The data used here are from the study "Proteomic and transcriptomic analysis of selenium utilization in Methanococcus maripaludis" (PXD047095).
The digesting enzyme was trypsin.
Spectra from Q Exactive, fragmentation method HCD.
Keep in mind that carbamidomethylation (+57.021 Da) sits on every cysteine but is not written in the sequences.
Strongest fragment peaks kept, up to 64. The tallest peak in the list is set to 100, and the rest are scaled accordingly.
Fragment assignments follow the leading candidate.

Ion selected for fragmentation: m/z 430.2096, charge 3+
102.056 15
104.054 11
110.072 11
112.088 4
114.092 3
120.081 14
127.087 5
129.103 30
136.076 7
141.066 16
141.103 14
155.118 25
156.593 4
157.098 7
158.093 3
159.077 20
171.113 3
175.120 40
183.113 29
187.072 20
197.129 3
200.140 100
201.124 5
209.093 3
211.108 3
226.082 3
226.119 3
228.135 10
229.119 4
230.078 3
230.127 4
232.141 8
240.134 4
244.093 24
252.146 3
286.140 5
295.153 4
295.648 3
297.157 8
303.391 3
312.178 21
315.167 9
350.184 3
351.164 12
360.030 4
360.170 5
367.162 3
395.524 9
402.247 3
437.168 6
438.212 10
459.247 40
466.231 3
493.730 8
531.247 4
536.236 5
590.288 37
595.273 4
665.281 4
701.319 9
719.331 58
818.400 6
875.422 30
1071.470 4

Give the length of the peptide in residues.
Residue count: 11.

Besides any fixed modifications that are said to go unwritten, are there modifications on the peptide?
Modifications to report: none.

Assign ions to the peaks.
102.056 E immonium; 104.054 M immonium; 110.072 H immonium; 112.088 R-NH3 immonium; 120.081 F immonium; 129.103 internal GV-CO; 156.593 y2^2+; 157.098 internal GV; 158.093 y1-NH3; 159.077 internal GE-CO; 171.113 internal IG; 175.120 y1; 187.072 internal GE; 200.140 a2; 201.124 internal VE-CO; 211.108 b2-NH3; 226.082 internal GEG-H2O; 228.135 b2; 229.119 internal VE; 230.127 y3^2+; 244.093 internal GEG; 286.140 internal EGV; 295.153 y2-NH3; 295.648 y4^2+; 312.178 y2; 351.164 y5-H2O^2+; 360.170 y5^2+; 438.212 y7^2+; 459.247 y3; 493.730 y8-H2O^2+; 531.247 y9^2+; 590.288 y4; 701.319 y5-H2O; 719.331 y5; 818.400 y6; 875.422 y7

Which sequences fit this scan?
NIGEGVEMFHR
ID confidence: 0.99

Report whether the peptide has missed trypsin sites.
None.

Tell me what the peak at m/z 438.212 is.
The m/z 438.212 peak is y7^2+, meaning the last 7 residues (GVEMFHR), charge 2+.

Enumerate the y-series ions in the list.
y1, y2, y3, y4, y5, y6, y7 and y9.